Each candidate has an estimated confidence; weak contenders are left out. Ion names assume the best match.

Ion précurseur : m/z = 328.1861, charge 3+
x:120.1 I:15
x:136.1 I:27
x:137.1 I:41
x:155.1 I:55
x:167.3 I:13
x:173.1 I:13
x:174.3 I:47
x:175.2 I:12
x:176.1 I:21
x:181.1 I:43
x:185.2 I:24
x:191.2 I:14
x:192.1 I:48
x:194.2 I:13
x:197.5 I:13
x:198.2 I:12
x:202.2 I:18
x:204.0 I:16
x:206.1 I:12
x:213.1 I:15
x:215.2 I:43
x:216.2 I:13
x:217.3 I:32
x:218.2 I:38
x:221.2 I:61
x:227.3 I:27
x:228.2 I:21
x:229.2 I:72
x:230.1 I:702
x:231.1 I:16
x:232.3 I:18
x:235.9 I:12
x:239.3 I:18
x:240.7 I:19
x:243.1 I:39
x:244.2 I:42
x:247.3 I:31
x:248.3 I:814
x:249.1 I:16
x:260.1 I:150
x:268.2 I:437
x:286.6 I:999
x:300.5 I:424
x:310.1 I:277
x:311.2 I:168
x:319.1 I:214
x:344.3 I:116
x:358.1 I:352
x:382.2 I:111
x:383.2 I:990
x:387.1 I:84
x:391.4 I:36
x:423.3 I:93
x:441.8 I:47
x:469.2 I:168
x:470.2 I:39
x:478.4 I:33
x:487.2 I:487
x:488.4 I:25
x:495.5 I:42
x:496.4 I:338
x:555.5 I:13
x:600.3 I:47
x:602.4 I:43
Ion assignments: 383.2 y3+ | 487.2 b4+ | 268.2 y2+ | 300.5 b5++ | 358.1 b6++ | 496.4 y4+ | 469.2 b4-H2O+ | 155.1 y1+ | 192.1 y3++ | 600.3 b5+ | 244.2 b4++ | 137.1 y1-H2O+ | 470.2 b4-H2O+ isotope | 488.4 b4+ isotope
Best candidate: YHSVLDLK(+8)
ID confidence: secure, 98%
Other possibilities: none
Modified residues: a heavy SILAC label on K8
Chemical formula: C39[13C]6H71N9[15N]2O13
Mass error: -1.0 ppm
Backbone bonds with an ion: 4 of 7
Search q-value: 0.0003
Neutral mass: 981.536 Da
Residues the ladder does not order: Y1-V4

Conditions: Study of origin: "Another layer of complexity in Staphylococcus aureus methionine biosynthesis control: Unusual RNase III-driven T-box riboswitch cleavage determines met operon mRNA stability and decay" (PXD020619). The specimen is from Staphylococcus aureus subsp. aureus str. Newman. Conditions of this sample: strain: Newman; material: cells; medium: chemically defined medium without methionine; treatment: methionine addition after methionine deprivation; dose: 10 mM methionine. Peptides were produced with trypsin as the protease. Fragment tolerance: 0.5 m/z.